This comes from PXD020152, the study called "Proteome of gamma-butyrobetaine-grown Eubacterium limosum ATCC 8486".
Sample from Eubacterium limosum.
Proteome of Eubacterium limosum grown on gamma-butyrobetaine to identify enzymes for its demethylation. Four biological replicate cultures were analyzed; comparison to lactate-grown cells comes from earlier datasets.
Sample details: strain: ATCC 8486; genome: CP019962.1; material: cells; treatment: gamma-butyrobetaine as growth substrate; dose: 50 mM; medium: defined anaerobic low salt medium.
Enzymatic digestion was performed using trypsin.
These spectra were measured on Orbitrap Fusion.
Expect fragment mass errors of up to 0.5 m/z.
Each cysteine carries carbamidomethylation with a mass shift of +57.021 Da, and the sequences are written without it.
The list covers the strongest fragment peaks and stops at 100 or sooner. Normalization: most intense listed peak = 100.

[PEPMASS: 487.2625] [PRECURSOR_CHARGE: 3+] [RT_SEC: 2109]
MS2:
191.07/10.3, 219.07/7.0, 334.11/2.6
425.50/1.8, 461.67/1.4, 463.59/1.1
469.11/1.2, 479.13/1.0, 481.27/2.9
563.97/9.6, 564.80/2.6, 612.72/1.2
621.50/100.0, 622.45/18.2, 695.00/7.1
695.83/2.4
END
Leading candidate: AFDFEIAQILHR - 90%
Mods: none; Formula: C68H102N18O18; Intensity explained: 80%; Backbone bonds with an ion: 3 of 11; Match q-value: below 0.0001; Organism: Eubacterium limosum; Neutral mass: 1458.766 Da; Order not shown by the fragments: F4-R12
What each peak is: y9^2 563.97; y10^2 +D 621.50; y11^2 +F 695.00; b2 +AF 219.07; b3 +D 334.11; a2 191.07